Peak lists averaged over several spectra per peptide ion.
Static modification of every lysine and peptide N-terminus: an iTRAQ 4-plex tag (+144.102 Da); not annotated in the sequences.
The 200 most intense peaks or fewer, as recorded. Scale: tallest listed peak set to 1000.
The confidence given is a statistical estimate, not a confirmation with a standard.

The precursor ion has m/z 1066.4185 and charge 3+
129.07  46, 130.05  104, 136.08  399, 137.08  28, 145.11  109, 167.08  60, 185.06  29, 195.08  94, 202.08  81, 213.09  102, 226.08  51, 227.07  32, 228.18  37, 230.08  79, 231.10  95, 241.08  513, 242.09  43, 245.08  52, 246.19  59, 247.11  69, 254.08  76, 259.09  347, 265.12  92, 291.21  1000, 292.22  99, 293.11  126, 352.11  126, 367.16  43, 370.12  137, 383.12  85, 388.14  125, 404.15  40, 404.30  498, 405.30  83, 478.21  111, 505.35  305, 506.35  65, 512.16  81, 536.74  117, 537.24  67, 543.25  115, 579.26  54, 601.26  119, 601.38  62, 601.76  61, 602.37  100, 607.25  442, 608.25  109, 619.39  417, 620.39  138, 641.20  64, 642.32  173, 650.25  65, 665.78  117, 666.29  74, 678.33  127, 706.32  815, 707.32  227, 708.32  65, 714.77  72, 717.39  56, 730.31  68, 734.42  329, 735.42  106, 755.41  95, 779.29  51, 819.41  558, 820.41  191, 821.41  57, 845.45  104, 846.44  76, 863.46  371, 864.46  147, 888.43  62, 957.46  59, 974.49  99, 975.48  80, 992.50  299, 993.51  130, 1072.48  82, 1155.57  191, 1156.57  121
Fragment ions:
y1 +K: 291.21
y2 +L: 404.30
y3 +T: 505.35
y4 +N: 619.39
y5 +D: 734.42
y6 +E: 863.46
y7 +E: 992.50
y8 +Y: 1155.57
b3 +EGM(ox): 478.21
b4 +E: 607.25
b5 +V: 706.32
b6 +L: 819.41
y4-H2O: 601.38
y4-NH3: 602.37
y5-NH3: 717.39
y6-H2O: 845.45
y6-NH3: 846.44
y7-H2O: 974.49
b4-CH4SO: 543.25
b5-CH4SO: 642.32
b6-CH4SO: 755.41
b7-H3PO4: 888.43
a4: 579.26
a5: 678.33
int. DN-CO: 202.08
int. DE-H2O: 227.07
int. DN: 230.08
int. EE-CO: 231.10
int. EE-H2O: 241.08
int. DE: 245.08
int. EE: 259.09
int. EY-CO: 265.12
int. EY: 293.11
int. EEE-H2O: 370.12
int. EEE: 388.14
imm(Y): 136.08
cleaved tag: 145.11
imm(Y) isotope: 137.08
int. EE-H2O isotope: 242.09
y1 isotope: 292.22
y2 isotope: 405.30
y3 isotope: 506.35
b4 isotope: 608.25
y4 isotope: 620.39
b5 isotope: 707.32
b5 2nd isotope: 708.32
y5 isotope: 735.42
b6 isotope: 820.41
b6 2nd isotope: 821.41
y6 isotope: 864.46
y7-H2O isotope: 975.48
y7 isotope: 993.51
y8 isotope: 1156.57
Best candidate: EGM(ox)EVLS(ph)S(ph)DEEEEEEYEEDNTLK
Conf.: very high
Modified residues: oxidation on M3, phosphorylation on S7 and phosphorylation on S8
Elemental formula: C119[13C]6H195N27[15N]2O62P2S
Monoisotopic mass: 3196.2335 Da
Explained intensity: 83%
Bonds covered: 12 of 22
Organism: Plasmodium falciparum

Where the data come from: Species of origin: Plasmodium falciparum. Frag. method: HCD.